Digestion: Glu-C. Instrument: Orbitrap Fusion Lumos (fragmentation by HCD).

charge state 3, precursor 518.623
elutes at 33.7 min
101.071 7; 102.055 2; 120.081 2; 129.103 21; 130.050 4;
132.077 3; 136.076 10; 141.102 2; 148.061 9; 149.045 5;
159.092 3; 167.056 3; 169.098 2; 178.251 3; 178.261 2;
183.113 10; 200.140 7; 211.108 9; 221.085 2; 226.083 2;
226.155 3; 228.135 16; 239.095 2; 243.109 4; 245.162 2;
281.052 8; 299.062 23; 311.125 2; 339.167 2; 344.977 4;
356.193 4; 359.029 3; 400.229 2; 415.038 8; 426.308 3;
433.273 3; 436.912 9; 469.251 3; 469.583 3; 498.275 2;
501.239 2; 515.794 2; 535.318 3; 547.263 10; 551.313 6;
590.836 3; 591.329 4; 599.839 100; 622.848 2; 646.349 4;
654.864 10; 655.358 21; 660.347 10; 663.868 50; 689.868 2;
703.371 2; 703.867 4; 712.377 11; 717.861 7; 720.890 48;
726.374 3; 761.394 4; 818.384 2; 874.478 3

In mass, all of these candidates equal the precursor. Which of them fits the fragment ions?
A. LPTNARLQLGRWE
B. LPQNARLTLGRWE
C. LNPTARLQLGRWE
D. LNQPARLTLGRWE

D, LNQPARLTLGRWE.

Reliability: confident
Interpreted peaks: 599.839 y10^2 | 663.868 y11^2 | 720.890 y12^2 | 655.358 y11-17^2 | 228.135 b2 | 712.377 y12-17^2 | 547.263 y4 | 654.864 y11-18^2 | 660.347 y5 | 148.061 y1 | 211.108 b2-17 | 200.140 a2 | 101.071 imm(Q) | 551.313 y9^2 | 761.394 y6 | 591.329 y10-17^2 | 356.193 b3 | 243.109 internal-NQ | 130.050 y1-18 | 874.478 y7 | 590.836 y10-18^2 | 159.092 imm(W) | 515.794 y8^2 | 102.055 imm(E) | 400.229 y10^3 | 339.167 b3-17 | 141.102 internal-PA-28 | 169.098 internal-PA